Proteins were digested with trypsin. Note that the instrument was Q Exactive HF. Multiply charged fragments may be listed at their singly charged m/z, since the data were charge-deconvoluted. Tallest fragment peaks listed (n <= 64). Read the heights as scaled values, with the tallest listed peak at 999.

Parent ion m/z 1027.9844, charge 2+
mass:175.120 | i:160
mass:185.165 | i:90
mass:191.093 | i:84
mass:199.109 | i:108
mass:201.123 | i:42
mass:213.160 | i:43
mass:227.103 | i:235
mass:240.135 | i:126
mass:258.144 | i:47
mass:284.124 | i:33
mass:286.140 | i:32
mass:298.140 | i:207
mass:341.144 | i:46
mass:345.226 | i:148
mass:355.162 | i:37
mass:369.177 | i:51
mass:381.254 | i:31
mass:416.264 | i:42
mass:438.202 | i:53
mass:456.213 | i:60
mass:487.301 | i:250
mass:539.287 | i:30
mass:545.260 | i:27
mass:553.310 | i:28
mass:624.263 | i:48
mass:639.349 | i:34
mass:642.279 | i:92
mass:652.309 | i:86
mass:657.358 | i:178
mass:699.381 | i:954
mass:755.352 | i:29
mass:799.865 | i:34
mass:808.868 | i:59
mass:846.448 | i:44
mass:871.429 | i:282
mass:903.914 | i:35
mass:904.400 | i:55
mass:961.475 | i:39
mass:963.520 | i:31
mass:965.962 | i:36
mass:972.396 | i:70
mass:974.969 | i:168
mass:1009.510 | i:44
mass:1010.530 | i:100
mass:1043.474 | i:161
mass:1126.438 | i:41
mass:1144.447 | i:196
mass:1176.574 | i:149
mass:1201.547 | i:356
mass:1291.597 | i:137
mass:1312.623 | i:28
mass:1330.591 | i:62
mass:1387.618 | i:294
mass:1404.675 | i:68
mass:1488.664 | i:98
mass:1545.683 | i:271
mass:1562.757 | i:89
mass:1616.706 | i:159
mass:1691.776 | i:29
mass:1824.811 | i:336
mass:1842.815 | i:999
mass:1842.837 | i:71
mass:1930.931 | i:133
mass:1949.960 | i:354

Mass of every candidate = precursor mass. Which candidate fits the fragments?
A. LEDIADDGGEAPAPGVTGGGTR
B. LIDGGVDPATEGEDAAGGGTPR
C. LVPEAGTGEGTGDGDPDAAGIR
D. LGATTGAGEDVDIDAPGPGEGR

C

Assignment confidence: 0.99
Identified fragments: 175.120 = y1 +R; 345.226 = y3 +GI; 416.264 = y4 +A; 487.301 = y5 +A; 699.381 = y7 +PD; 871.429 = y9 +GD; 1043.474 = y11 +GD; 1201.547 = y13 +GT; 1330.591 = y14 +E; 1387.618 = y15 +G; 1488.664 = y16 +T; 1545.683 = y17 +G; 808.868 = y18²⁺ +A; 1842.815 = y20 +PE; 213.160 = b2 +LV; 799.865 = y18-H2O²⁺; 1824.811 = y20-H2O; 185.165 = a2; 199.109 = internal-PE-CO; 227.103 = internal-PE; 284.124 = internal-PDA; 298.140 = internal-PEA; 355.162 = internal-PEAG; 456.213 = internal-PEAGT